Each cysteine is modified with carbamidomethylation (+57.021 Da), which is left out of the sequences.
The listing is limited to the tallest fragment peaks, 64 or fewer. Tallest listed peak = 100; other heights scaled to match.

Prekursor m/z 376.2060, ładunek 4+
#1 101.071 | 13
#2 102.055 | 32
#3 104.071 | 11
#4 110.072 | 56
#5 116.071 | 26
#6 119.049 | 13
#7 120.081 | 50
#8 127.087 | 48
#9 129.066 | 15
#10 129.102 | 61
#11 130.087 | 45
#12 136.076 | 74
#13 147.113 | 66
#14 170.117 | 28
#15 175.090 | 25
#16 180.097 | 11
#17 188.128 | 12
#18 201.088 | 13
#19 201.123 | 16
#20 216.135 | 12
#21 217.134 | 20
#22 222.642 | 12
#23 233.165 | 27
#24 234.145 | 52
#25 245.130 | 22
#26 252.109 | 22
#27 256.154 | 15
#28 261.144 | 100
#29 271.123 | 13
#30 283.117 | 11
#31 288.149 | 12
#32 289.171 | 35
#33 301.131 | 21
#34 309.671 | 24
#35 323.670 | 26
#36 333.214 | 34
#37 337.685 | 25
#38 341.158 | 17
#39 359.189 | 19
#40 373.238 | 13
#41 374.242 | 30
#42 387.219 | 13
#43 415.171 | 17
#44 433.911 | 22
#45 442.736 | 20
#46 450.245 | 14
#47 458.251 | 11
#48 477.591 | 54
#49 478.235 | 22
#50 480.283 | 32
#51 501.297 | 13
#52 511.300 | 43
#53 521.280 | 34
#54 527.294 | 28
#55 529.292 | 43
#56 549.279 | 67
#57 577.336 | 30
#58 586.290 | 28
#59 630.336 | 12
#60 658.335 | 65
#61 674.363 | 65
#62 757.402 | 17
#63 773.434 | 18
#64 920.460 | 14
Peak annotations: y(1) (147.113), y(3) (374.242), y(4) (511.300), y(4)²⁺ (256.154), y(5) (674.363), y(5)²⁺ (337.685), y(6) (773.434), y(6)²⁺ (387.219), y(11)³⁺ (433.911), y(12)³⁺ (477.591), b(3) (359.189), b(3)²⁺ (180.097), b(5) (529.292), y(1)-H2O (129.102), y(1)-NH3 (130.087), y(7)-H2O²⁺ (442.736), a(2) (175.090), a(5) (501.297), int(YHN) (415.171), E immonium (102.055), H immonium (110.072), Y immonium (136.076)
Top candidate: AMRIGAEVYHNLK
Confidence: 99%
Mods: none; Theoretical neutral mass: 1500.7871 Da; Precursor mass error: +5.2 ppm; Intensity explained: 41%; Cleavages seen: 9 of 12; Protein's organism: Homo sapiens; Stretches of unproven order: I4-G5, A6-E7, N11-L12

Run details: Organism(s): Homo sapiens. Peptide fragmentation: HCD.